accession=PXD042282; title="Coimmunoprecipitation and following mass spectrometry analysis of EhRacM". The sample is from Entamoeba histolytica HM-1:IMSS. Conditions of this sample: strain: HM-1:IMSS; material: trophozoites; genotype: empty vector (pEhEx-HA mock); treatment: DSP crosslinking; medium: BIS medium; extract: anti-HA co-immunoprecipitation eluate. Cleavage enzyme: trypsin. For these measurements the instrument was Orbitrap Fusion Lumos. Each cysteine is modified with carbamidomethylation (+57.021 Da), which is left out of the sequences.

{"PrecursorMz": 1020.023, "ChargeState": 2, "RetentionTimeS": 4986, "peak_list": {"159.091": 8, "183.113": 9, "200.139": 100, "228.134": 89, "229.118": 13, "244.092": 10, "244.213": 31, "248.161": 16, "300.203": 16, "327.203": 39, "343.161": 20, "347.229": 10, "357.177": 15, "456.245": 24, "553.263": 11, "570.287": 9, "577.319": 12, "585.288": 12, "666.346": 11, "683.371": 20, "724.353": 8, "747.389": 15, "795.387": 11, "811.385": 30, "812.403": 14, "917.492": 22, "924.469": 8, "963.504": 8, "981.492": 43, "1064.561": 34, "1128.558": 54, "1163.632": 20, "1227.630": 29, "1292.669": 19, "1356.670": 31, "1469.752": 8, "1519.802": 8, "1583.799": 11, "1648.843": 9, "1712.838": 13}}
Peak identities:
200.139,a2
228.134,b2
229.118,internal VE
244.092,internal EN
248.161,y2
327.203,b3
343.161,internal VEN
347.229,y3
357.177,internal ENL
456.245,b4
553.263,b5-NH3
570.287,b5
577.319,y5
666.346,b6-NH3
683.371,b6
724.353,y6
747.389,y7-CH4SO
795.387,b7-NH3
811.385,y7
917.492,y9-CH4SO
924.469,y8
981.492,y9
1064.561,y10-CH4SO
1128.558,y10
1163.632,y11-CH4SO
1227.630,y11
1292.669,y12-CH4SO
1356.670,y12
1469.752,y13
1519.802,y14-CH4SO
1583.799,y14
1648.843,y15-CH4SO
1712.838,y15
Top candidate: NIVENLEVFGLSM[Oxidation]TEVTK (firm, 99%)
Modifications: oxidation on M13
Chemical formula: C89H147N21O31S
Calculated monoisotopic mass: 2038.0293 Da
Explained intensity: 89%
Bond coverage: 14 of 17
Protein: Ankyrin repeat protein, putative (EHI_155190, C4LW73)
Protein positions: 423-440
Species: Entamoeba histolytica
Precursor neutral mass: 2038.031 Da
Order not fixed by the main ion series: N1-I2, T14-E15, T17-K18